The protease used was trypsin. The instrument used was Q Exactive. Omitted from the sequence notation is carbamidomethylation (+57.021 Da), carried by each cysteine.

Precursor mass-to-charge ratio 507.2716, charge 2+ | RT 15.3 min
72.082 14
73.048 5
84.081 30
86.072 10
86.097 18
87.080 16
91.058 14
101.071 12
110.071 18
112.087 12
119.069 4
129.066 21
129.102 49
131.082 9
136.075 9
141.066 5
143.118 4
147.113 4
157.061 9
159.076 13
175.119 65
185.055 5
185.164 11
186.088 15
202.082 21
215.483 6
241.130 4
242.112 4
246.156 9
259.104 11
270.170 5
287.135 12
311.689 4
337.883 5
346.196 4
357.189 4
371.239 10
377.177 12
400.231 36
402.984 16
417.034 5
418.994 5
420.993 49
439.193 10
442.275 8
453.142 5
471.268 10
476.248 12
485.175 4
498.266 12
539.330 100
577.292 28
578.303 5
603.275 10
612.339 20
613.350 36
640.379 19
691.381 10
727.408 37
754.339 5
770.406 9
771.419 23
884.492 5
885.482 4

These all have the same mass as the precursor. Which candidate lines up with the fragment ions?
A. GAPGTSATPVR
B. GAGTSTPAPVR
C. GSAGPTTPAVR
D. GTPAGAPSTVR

Candidate B. Matched b and y ion counts: 4 for A, 11 for B, 2 for C and 2 for D.

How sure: very high
Ion assignments: 72.082 = imm(V) | 101.071 = a2 | 112.087 = imm(R-NH3) | 129.066 = b2 | 175.119 = y1 | 186.088 = b3 | 270.170 = y5++ | 287.135 = b4 | 311.689 = y6-H2O++ | 371.239 = y3 | 442.275 = y4 | 498.266 = precursor-H2O++ | 539.330 = y5 | 640.379 = y6 | 727.408 = y7 | 885.482 = y9